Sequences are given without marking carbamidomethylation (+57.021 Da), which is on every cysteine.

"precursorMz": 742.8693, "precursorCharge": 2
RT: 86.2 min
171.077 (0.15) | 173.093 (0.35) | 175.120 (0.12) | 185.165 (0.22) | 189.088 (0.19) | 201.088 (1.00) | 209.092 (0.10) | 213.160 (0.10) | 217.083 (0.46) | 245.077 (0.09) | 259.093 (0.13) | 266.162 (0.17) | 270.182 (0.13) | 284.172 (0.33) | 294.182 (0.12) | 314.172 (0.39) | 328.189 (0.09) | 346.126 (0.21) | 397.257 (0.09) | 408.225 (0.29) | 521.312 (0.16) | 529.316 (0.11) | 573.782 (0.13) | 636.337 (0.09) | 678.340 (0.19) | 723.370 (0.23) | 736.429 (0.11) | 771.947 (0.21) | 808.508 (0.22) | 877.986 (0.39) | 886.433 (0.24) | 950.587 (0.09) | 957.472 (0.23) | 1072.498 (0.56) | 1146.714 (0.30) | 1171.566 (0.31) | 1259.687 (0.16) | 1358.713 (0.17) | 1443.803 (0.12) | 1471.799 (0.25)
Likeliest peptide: AEIVDAYSDINFK
P(correct): 99%
PTMs: none; Calculated monoisotopic mass: 1483.7195 Da; Matched intensity: 49%; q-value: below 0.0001; Source protein: Vitellogenin domain-containing protein (101743290, A0A8R2M810); Taxon: Bombyx mori; Neutral mass: 1483.724 Da; Residues whose order the peaks leave open: A1-E2, F12-K13
Ions assigned:
| m/z | ion |
|---|---|
| 201.088 | b2 |
| 1072.498 | y9 |
| 314.172 | b3 |
| 173.093 | a2 |
| 1171.566 | y10 |
| 408.225 | y3 |
| 886.433 | y7 |
| 723.370 | y6 |
| 957.472 | y8 |
| 185.165 | internal-IV-CO |
| 521.312 | y4 |
| 294.182 | y2 |
| 213.160 | internal-IV |
| 636.337 | y5 |
| 328.189 | internal-IVD |

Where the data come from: The origin of the sample is Bombyx mori. Experimental condition: material: whole animal; time: pupa, day 3 post-pupation; stage: pupa. Cleavage enzyme: trypsin. Spectra were recorded on Orbitrap Exploris 480 using HCD fragmentation.